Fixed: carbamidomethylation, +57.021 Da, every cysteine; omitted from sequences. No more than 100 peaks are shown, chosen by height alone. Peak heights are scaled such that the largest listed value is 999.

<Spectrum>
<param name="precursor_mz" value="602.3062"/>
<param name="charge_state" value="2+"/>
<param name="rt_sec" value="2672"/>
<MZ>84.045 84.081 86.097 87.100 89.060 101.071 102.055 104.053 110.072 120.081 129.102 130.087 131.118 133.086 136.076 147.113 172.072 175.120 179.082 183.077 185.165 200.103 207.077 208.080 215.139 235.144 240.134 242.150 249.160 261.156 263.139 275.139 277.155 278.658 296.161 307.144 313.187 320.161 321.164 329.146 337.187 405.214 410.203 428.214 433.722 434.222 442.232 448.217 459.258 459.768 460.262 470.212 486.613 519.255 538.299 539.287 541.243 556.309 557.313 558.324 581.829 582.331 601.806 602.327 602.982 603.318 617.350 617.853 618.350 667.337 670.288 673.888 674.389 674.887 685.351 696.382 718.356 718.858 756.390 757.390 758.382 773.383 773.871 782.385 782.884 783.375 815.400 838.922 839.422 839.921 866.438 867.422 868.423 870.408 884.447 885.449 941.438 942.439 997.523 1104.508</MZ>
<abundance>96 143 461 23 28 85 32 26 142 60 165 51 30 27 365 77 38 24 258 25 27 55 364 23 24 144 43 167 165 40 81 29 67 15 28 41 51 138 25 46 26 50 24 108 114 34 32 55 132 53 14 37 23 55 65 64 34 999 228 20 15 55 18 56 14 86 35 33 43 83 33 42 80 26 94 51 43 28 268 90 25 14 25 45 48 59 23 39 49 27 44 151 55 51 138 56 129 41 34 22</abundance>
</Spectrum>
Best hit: [Carbamyl]-YIQAEPPTNK 99%
Modified residues: carbamylation on the N-terminus | Chemical formula: C53H82N14O18 | Calculated monoisotopic mass: 1202.5932 Da | Backbone bonds with an ion: 8 of 9 | Source protein: SWI/SNF complex subunit SMARCC2 (SMARCC2, Q8TAQ2) | Location: 38-47 | Order not fixed by the main ion series: P7-T8
Peak assignments: y5+ at 556.309, imm L/I at 86.097, imm Y at 136.076, b1+ at 207.077, y7+ at 756.390, a1+ at 179.082, y5+ 13C at 557.313, int. IQ at 242.150, y1-H2O+ at 129.102, y8-NH3+ at 867.422, imm K-NH3 at 84.081, b2+ at 320.161, y8+ at 884.447, y4+ at 459.258, y8-H2O++ at 433.722, imm E-H2O at 84.045, y6+ at 685.351, y7+ 13C at 757.390, imm Q at 101.071, y6-H2O+ at 667.337, y1+ at 147.113, y5-H2O+ at 538.299, y5-NH3+ at 539.287, y8+ 13C at 885.449, b4+ at 519.255, b3+ at 448.217, int. QA at 200.103, y8-NH3+ 13C at 868.423, int. IQA at 313.187, y1-NH3+ at 130.087, int. QAE at 329.146, y8-H2O+ at 866.438, y2+ at 261.156, y9+ at 997.523, y8-H2O++ 13C at 434.222, imm E at 102.055, y4-NH3+ at 442.232, int. PPT at 296.161, b2+ 13C at 321.164, int. PPTN at 410.203, b1+ 13C at 208.080, imm L/I 13C at 87.100, y5++ at 278.658, y4+ 13C at 460.262

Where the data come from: Sample from Homo sapiens. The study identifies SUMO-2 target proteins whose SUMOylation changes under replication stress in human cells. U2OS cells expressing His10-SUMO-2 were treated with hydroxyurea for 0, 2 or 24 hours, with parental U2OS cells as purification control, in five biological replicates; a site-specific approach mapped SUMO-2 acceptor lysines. Recorded for this sample: strain: U2OS; treatment: untreated; time: 0 h; extract: His10-SUMO-2 conjugate purification (denaturing). Digestion: trypsin. Method used for fragmentation: HCD.